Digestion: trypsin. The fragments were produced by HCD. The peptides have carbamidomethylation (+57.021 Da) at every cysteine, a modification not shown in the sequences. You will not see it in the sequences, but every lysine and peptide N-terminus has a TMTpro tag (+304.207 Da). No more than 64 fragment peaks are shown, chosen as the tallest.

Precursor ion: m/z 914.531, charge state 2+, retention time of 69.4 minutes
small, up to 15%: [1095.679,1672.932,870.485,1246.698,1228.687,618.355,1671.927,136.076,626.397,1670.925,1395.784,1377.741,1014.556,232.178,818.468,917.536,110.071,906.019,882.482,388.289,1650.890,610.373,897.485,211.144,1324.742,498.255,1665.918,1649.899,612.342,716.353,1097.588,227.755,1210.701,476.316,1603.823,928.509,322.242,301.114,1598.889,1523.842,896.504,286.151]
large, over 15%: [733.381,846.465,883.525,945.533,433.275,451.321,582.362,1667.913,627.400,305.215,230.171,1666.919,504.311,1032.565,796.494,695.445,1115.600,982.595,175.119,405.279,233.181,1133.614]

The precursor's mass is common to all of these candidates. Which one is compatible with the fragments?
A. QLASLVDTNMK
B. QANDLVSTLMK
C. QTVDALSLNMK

B fits best. Matched b and y ions stand at 6 for A, 20 for B and 7 for C.

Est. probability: 99%
Labelled peaks:
- 451.321: y1
- 582.362: y2
- 695.445: y3
- 796.494: y4
- 883.525: y5
- 982.595: y6
- 1095.679: y7
- 1210.701: y8
- 1324.742: y9
- 1395.784: y10
- 433.275: b1
- 504.311: b2
- 618.355: b3
- 733.381: b4
- 846.465: b5
- 945.533: b6
- 1032.565: b7
- 1133.614: b8
- 1246.698: b9
- 1377.741: b10
- 716.353: b4-NH3
- 928.509: b6-NH3
- 1014.556: b7-H2O
- 1115.600: b8-H2O
- 1228.687: b9-H2O
- 405.279: a1
- 476.316: a2
- 818.468: a5
- 917.536: a6
- 906.019: prec-NH3^2
- 301.114: AND internal
- 305.215: tag ion